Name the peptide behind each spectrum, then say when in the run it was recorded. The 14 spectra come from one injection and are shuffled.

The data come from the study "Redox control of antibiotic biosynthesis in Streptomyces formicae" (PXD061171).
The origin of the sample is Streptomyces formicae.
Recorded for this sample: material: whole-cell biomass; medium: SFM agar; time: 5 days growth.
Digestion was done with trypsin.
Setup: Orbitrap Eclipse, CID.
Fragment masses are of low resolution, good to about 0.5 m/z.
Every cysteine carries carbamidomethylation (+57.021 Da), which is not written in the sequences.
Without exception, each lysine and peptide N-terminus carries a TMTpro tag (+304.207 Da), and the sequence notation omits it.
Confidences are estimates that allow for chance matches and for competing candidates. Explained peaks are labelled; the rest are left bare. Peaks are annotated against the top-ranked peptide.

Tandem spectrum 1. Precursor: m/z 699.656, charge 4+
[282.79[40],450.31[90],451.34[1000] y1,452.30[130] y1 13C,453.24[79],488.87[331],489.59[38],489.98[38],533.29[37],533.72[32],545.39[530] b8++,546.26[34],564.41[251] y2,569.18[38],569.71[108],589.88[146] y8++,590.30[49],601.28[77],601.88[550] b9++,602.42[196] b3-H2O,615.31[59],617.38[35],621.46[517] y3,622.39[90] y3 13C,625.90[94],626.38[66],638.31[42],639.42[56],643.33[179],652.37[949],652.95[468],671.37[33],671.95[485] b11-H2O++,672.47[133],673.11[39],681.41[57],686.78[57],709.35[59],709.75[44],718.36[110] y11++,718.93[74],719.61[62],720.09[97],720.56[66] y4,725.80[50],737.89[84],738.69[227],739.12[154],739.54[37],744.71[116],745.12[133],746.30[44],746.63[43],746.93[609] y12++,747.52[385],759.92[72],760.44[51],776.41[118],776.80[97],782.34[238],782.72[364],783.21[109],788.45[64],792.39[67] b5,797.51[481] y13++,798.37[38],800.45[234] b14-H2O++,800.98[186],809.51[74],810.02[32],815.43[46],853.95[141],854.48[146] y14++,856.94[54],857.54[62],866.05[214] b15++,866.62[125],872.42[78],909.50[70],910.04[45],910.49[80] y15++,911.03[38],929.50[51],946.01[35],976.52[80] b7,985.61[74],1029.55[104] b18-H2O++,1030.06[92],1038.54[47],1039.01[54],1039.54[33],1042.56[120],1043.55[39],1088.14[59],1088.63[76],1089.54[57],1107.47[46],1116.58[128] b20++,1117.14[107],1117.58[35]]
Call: AMLGDIAILTGGTVISEEVGLK, probability 99%
RT: 110.2 min

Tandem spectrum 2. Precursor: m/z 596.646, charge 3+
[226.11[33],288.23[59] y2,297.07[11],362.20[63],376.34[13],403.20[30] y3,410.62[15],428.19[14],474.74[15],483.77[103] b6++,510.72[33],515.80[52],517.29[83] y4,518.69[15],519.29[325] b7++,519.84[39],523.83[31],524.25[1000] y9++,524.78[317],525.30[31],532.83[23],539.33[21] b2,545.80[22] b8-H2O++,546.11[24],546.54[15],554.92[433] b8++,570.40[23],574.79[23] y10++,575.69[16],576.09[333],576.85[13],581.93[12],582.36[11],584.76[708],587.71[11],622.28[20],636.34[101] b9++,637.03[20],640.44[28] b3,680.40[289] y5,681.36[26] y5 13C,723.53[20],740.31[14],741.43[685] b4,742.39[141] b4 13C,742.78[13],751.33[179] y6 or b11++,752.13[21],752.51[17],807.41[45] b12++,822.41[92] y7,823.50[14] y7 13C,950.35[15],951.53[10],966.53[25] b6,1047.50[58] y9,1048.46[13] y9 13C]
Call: AYTTPQAAYNDLR, probability 99%
RT: 62.9 min

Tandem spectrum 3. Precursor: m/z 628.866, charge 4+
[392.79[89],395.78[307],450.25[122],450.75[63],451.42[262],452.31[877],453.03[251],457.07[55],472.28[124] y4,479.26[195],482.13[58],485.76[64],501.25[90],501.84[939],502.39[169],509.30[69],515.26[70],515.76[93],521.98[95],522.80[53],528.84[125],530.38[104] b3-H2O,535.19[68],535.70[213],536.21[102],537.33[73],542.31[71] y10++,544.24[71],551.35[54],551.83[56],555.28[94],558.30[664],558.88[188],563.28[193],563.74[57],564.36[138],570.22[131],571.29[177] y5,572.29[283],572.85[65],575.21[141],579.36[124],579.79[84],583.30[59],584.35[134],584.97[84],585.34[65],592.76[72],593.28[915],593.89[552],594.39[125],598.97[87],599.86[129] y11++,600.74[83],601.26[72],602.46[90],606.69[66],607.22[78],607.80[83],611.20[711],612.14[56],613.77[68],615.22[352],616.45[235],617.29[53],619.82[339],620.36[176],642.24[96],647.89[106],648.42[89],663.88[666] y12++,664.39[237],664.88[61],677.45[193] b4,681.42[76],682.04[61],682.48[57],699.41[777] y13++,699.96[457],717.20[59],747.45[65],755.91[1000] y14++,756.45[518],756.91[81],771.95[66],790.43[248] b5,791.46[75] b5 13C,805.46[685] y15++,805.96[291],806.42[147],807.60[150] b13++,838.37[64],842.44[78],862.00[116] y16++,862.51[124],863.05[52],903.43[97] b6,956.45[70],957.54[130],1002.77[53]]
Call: ATAELLVIAQDLADGRVPVTR, probability 99%
RT: 106.3 min

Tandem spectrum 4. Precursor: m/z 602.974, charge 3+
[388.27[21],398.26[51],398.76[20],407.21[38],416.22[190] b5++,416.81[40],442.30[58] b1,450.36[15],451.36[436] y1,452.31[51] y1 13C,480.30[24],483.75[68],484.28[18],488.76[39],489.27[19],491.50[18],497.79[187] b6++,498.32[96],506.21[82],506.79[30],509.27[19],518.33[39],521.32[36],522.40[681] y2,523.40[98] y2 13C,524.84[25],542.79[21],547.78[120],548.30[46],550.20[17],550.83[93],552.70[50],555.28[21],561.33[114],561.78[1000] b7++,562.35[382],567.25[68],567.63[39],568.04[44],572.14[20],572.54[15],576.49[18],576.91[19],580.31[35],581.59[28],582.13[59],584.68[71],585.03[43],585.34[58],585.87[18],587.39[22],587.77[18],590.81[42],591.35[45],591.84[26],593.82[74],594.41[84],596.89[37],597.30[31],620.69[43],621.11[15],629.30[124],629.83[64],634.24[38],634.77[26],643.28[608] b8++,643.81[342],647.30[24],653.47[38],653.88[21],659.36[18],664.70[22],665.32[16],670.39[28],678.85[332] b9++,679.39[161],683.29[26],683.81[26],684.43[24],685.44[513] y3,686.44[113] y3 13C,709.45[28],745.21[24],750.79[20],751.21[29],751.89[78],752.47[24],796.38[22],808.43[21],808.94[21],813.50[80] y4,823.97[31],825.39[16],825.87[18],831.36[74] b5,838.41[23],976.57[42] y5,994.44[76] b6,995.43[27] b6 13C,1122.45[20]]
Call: HGCGDYQYAK, probability 99%
RT: 44.4 min

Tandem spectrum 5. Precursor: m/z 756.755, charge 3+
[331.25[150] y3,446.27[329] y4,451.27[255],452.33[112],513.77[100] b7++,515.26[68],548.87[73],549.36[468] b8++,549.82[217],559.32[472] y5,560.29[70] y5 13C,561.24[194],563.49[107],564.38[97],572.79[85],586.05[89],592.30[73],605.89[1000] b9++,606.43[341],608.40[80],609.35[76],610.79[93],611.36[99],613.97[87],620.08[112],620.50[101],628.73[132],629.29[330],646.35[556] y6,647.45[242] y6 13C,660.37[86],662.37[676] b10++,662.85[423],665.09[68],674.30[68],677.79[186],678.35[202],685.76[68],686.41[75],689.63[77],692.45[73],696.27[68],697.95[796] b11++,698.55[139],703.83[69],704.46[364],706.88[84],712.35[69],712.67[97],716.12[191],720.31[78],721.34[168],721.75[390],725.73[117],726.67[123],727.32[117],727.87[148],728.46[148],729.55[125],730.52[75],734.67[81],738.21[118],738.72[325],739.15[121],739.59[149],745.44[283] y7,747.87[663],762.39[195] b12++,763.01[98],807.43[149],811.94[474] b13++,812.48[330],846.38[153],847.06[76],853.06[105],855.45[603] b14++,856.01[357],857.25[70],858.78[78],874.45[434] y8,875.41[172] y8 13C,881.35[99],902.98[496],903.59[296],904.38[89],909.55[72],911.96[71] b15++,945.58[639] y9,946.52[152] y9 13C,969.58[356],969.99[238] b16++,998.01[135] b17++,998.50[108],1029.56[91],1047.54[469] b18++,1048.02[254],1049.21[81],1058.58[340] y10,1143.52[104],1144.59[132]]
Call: HLLDADGALLAEVSIDGVR, probability 99%
RT: 91.7 min

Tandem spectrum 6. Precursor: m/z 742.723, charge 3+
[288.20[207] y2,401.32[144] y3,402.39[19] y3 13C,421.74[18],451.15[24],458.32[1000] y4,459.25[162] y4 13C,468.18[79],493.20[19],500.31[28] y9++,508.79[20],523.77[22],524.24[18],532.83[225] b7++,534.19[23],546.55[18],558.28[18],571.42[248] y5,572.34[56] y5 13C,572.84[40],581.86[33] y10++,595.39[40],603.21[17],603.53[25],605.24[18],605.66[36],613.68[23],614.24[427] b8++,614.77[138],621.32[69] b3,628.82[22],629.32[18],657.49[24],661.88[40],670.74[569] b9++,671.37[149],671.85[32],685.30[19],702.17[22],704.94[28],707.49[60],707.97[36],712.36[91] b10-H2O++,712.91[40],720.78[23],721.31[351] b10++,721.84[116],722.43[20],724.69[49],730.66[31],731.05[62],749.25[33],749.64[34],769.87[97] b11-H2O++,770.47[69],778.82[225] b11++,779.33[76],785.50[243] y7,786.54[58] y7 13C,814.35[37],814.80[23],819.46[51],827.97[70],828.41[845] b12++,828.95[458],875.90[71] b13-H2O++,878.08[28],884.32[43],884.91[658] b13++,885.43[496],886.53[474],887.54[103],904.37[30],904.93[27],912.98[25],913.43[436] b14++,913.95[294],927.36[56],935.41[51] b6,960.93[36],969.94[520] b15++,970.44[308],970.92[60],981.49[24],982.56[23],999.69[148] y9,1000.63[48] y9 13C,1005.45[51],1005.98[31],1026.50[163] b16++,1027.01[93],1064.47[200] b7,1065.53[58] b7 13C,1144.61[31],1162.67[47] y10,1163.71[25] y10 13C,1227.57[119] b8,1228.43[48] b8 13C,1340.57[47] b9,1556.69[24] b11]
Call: DNSQGEEYLTDVLGILR, probability 99%
RT: 102.5 min

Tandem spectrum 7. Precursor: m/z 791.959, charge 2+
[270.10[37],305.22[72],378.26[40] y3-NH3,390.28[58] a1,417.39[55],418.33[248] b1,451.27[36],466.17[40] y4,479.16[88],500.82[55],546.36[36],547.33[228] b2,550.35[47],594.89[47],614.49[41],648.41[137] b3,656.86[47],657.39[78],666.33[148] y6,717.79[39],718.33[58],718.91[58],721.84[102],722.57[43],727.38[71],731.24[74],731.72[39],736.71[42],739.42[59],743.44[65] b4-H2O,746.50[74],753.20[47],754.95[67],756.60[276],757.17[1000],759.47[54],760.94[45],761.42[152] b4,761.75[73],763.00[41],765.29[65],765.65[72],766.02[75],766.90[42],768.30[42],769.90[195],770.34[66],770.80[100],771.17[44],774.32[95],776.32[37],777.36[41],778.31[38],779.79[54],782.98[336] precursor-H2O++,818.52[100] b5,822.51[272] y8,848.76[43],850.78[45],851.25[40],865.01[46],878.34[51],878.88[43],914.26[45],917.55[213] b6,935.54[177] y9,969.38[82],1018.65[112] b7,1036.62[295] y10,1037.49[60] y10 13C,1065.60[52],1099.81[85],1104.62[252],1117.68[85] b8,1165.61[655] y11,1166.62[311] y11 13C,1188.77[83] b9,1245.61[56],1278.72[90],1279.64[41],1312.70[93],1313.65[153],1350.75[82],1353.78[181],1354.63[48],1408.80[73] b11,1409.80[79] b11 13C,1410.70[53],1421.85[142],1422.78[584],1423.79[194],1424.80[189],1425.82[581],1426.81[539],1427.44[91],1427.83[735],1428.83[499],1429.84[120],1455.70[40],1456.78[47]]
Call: LETLGVTVAGYR, probability 99%
RT: 81.1 min

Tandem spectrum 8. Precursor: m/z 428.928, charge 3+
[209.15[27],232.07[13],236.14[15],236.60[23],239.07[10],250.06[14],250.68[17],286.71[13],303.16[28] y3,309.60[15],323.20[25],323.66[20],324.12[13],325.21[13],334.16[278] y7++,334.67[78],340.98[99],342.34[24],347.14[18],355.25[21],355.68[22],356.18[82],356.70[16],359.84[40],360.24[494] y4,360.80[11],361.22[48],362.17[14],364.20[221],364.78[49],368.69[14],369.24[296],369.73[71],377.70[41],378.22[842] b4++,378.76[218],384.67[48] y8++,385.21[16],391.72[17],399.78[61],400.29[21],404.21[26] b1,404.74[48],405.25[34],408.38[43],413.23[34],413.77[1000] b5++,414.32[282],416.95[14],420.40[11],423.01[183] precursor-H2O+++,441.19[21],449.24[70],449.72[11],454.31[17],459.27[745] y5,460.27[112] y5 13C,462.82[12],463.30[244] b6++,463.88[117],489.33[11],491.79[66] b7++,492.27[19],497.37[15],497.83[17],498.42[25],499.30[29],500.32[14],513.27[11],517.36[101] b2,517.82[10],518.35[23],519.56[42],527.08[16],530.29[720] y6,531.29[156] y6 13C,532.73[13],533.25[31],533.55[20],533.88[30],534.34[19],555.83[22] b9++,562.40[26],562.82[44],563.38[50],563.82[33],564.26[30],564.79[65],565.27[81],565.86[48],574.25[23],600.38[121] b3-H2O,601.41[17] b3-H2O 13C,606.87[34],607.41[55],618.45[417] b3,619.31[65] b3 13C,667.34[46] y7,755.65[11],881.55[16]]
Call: VLTHAVGAGR, probability 99%
RT: 49.6 min

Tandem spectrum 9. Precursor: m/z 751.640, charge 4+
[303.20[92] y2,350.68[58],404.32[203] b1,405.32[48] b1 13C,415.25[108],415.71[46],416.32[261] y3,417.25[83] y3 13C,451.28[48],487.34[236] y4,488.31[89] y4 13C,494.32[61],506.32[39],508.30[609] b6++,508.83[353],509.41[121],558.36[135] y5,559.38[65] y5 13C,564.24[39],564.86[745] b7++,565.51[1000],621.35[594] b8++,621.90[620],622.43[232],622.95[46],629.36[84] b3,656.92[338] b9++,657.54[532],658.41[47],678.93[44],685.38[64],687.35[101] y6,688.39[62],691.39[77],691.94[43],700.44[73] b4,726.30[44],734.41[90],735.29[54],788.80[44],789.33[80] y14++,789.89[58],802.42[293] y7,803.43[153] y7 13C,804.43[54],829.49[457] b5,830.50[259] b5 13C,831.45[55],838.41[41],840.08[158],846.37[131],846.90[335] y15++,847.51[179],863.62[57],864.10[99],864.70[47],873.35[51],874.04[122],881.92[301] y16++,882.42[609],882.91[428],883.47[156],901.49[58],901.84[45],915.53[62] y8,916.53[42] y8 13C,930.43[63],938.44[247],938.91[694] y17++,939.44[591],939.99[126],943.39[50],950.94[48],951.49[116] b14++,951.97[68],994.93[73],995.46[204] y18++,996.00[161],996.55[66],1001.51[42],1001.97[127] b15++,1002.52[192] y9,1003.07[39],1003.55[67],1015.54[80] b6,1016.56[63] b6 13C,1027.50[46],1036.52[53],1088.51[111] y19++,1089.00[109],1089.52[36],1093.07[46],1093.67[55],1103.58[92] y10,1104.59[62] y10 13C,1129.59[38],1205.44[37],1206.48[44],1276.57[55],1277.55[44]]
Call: VPQAEWLLADACEITSLDEAALQR, probability 99%
RT: 109.3 min

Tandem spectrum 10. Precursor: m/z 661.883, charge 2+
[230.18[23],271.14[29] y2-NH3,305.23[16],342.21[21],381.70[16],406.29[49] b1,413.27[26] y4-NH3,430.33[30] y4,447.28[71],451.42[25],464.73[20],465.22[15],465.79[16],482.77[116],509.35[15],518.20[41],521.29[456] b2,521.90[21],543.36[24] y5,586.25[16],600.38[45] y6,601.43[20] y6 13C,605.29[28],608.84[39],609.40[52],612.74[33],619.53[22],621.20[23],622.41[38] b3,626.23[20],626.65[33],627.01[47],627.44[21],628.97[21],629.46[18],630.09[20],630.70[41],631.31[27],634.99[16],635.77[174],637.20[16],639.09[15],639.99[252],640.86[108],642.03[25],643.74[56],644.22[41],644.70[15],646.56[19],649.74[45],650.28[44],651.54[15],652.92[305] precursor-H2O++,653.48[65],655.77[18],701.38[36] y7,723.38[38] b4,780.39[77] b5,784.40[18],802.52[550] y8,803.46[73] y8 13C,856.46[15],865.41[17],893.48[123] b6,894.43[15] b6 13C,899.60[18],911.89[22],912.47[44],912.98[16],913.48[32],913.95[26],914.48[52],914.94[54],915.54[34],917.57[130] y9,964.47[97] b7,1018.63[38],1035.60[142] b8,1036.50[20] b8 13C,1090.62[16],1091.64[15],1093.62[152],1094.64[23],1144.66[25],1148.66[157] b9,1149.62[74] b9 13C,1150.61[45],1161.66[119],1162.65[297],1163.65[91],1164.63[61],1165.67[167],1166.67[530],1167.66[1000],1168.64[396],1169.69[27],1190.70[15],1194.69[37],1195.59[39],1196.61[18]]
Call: TDTTGIAALR, probability 99%
RT: 58.7 min

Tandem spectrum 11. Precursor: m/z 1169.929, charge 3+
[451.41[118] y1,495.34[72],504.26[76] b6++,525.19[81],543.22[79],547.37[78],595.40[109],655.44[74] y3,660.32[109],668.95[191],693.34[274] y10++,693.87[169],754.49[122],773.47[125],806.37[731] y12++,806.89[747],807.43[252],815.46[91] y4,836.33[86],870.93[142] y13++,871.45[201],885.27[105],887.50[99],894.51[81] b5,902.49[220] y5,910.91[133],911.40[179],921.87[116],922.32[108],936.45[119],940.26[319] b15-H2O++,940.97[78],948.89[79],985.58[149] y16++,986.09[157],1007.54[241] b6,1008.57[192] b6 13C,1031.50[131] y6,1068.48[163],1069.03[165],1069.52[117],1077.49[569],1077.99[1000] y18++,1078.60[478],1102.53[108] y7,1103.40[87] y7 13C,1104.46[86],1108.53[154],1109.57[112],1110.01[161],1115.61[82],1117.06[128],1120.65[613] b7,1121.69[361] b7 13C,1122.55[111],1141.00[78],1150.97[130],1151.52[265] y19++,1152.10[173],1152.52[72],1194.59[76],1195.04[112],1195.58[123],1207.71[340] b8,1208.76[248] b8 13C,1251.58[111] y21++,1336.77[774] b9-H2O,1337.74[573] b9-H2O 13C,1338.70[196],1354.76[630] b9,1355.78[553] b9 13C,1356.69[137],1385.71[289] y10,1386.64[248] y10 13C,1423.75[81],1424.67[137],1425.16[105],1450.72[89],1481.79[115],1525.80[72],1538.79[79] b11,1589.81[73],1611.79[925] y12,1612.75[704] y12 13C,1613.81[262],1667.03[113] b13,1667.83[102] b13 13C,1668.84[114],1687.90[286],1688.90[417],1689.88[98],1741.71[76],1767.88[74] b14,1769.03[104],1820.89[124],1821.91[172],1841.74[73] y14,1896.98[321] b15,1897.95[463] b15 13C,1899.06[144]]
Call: NVFQTLLSFPSGATEPEPDAAESCGFK, probability 99%
RT: 103.9 min

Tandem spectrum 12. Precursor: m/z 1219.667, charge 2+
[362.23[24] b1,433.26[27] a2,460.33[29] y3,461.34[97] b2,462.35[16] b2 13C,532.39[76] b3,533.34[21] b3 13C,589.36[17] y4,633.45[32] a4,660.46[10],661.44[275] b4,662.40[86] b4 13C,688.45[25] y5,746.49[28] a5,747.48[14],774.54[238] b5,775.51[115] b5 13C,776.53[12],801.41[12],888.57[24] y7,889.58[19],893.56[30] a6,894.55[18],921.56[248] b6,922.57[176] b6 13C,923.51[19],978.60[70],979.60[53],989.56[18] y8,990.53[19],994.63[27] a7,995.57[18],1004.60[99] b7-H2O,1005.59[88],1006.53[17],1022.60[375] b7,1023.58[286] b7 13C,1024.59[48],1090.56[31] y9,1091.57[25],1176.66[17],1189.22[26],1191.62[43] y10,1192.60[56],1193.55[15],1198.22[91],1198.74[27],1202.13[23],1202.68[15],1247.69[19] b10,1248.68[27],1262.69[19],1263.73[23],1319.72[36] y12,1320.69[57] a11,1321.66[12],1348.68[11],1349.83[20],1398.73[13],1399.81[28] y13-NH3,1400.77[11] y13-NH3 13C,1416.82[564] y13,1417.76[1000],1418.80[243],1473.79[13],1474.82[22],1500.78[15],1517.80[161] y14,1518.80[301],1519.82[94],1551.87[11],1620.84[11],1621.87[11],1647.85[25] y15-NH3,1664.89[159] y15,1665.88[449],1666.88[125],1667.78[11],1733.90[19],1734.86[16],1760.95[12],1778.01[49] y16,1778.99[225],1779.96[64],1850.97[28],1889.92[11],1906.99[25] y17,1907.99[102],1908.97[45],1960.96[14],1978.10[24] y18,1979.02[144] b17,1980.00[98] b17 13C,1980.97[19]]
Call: GVAEIFTPGATTTSIVEWVR, probability 99%
RT: 100.6 min

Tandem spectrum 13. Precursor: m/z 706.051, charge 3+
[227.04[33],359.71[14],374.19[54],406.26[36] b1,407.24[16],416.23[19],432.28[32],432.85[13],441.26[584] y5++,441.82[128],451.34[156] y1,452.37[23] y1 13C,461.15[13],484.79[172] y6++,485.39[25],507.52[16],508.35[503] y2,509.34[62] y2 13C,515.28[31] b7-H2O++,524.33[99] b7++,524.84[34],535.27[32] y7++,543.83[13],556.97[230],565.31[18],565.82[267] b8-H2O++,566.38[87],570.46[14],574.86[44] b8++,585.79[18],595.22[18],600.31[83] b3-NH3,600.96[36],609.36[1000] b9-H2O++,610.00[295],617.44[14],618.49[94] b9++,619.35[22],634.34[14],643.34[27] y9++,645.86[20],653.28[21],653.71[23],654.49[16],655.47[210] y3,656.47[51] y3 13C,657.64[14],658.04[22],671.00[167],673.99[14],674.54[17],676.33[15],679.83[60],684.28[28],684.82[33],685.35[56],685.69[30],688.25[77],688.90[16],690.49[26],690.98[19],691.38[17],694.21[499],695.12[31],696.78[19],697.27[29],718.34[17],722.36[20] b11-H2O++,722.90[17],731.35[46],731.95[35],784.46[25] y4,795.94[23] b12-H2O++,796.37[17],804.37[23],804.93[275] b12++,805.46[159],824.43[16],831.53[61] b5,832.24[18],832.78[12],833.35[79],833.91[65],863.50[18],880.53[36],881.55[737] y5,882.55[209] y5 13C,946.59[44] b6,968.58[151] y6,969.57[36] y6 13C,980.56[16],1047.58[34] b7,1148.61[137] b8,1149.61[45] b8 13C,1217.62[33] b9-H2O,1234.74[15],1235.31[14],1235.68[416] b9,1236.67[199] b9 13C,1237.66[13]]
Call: TPNTLDTTSPEFGK, probability 99%
RT: 66.1 min

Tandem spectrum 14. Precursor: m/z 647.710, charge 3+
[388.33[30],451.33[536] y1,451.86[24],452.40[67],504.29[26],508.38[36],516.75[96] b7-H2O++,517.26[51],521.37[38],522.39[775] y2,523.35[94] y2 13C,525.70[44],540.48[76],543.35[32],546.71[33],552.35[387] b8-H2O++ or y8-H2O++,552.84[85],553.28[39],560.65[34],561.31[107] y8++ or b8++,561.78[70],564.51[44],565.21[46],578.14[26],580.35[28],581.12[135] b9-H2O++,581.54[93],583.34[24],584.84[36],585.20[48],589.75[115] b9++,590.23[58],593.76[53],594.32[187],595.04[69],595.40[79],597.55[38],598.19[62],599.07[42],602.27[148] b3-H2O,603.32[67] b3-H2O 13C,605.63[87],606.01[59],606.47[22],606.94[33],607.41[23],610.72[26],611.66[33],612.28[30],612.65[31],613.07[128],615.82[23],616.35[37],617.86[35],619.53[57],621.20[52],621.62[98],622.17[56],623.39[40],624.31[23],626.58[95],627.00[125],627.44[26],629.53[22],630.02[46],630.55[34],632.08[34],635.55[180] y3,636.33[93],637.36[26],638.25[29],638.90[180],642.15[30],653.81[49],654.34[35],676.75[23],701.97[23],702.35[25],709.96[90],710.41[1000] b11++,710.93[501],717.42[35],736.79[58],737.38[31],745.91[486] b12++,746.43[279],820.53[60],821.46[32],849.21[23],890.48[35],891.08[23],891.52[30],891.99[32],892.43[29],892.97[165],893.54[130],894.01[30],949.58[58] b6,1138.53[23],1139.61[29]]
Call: TITAEETAGQLAK, probability 99%
RT: 64.6 min